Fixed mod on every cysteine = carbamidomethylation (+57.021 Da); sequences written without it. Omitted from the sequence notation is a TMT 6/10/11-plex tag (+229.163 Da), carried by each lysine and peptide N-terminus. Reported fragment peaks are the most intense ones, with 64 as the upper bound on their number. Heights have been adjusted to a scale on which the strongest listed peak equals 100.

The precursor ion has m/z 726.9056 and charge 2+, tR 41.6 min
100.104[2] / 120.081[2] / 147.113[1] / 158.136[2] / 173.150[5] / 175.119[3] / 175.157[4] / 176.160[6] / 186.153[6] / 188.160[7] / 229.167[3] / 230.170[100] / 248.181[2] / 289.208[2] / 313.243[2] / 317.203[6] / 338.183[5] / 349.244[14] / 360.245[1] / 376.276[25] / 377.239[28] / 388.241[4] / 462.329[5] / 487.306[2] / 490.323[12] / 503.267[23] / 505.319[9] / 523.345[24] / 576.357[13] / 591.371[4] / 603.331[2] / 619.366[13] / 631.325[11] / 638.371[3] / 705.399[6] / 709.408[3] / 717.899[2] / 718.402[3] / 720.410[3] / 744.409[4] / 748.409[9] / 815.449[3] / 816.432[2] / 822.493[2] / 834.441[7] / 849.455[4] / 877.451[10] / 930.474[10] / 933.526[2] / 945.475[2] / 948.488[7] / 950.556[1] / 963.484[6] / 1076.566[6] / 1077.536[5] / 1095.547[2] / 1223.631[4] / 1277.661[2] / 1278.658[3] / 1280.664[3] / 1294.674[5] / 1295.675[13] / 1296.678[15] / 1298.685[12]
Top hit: FLEEEAEK (0.99)
Mods: only the fixed ones | Precursor mass error: +3.6 ppm | Share of listed intensity explained: 61%
Peak identities:
  120.081 immonium F
  230.170 tag ion
  349.244 a1
  376.276 y1
  377.239 b1
  462.329 a2
  487.306 y2-H2O
  490.323 b2
  505.319 y2
  576.357 y3
  591.371 a3
  619.366 b3
  705.399 y4
  717.899 prec-H2O++
  718.402 prec-H2O++ isotope
  720.410 a4
  748.409 b4
  816.432 y5-H2O
  834.441 y5
  849.455 a5
  877.451 b5
  930.474 b6-H2O
  945.475 y6-H2O
  948.488 b6
  963.484 y6
  1076.566 y7
  1077.536 b7

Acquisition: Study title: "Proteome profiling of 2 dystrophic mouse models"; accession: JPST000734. The analysed material came from Mus musculus. Recorded for this sample: strain: C57BL/6 background; material: tibialis anterior muscle; health: mixed: healthy and Duchenne muscular dystrophy models; multiplexed genotypes: wild type, mdx, mdx52 (3 mice each); fraction: IEF fraction 28. The digest was prepared with trypsin. Run on Q Exactive, fragmented with HCD.